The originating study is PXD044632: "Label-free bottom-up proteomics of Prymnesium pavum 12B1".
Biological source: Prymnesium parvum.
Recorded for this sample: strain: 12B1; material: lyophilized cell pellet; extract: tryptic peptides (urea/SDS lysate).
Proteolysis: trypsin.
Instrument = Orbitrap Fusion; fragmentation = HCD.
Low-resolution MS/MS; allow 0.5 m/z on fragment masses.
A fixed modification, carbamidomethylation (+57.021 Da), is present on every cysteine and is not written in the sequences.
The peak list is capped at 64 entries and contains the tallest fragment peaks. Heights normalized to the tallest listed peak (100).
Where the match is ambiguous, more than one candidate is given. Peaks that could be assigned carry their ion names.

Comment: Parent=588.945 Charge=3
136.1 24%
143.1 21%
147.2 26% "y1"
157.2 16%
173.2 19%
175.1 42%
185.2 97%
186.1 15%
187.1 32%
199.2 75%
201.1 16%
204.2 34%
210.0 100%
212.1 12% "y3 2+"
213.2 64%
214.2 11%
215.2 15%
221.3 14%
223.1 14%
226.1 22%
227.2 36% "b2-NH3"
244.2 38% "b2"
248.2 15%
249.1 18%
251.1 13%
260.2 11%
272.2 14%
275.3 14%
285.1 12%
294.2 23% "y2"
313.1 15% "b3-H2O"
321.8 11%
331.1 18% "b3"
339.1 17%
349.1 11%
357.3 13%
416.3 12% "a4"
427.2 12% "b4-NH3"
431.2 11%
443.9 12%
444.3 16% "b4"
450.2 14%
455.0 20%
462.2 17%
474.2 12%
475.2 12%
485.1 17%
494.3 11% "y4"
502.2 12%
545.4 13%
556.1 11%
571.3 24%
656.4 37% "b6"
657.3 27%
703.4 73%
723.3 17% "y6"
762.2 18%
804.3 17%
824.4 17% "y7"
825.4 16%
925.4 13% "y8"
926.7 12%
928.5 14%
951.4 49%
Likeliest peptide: DKSLPDPSTTDNAEFK [99%]
Monoisotopic mass: 1763.8214 Da | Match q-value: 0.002 | From protein: Adenosylhomocysteinase (AB1Y20_009374, A0AB34K0J3) | Location: 160-175